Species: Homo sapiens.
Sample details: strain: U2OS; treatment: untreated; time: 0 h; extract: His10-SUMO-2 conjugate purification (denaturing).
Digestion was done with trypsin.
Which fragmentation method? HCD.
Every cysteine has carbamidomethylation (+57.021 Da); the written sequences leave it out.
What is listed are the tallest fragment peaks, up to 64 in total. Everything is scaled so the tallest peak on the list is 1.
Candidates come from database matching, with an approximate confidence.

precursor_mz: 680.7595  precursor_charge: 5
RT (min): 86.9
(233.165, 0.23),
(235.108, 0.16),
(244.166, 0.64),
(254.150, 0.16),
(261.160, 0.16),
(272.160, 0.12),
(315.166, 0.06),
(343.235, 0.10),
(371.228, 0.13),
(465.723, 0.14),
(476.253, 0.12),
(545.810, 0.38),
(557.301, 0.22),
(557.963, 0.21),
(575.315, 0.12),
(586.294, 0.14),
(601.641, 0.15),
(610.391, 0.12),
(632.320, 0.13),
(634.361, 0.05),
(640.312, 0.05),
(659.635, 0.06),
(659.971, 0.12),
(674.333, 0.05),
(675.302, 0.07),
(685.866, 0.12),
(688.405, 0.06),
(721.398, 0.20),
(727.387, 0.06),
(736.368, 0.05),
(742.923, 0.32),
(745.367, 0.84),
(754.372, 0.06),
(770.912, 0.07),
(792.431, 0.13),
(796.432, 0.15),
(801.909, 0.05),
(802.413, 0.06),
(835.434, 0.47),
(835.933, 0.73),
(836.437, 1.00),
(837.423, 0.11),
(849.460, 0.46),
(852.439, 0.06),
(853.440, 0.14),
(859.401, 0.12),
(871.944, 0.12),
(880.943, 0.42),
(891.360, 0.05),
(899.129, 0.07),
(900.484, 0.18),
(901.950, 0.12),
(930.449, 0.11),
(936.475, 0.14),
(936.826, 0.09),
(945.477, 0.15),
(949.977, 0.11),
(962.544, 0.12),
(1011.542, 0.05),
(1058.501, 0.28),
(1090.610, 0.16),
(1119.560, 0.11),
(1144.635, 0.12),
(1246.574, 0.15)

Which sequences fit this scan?
1) LFNTVIVNKDPELGVGTLPEHDSQDAGPIVPK | 99%

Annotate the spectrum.
233.165 a(2) | 244.166 y(2) | 254.150 internal GTL-H2O | 261.160 b(2) | 272.160 internal GTL | 315.166 internal NTV | 343.235 y(3) | 371.228 internal VGTL | 476.253 b(4) | 557.301 b(5)-H2O | 575.315 b(5) | 610.391 y(6) | 632.320 y(12) 2+ | 685.866 b(12) 2+ | 688.405 b(6) | 736.368 y(14)-H2O 2+ | 745.367 y(14) 2+ | 770.912 b(14) 2+ | 801.909 y(15) 2+ | 802.413 y(15) 2+ M+1 | 852.439 y(16) 2+ | 871.944 y(17)-H2O 2+ | 880.943 y(17) 2+ | 949.977 y(19)-H2O 2+ | 1011.542 y(10) | 1119.560 y(22)-H2O 2+ | 1144.635 b(10)

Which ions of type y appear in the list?
y2, y3, y6, y10, y12, y14, y15, y16 and y17.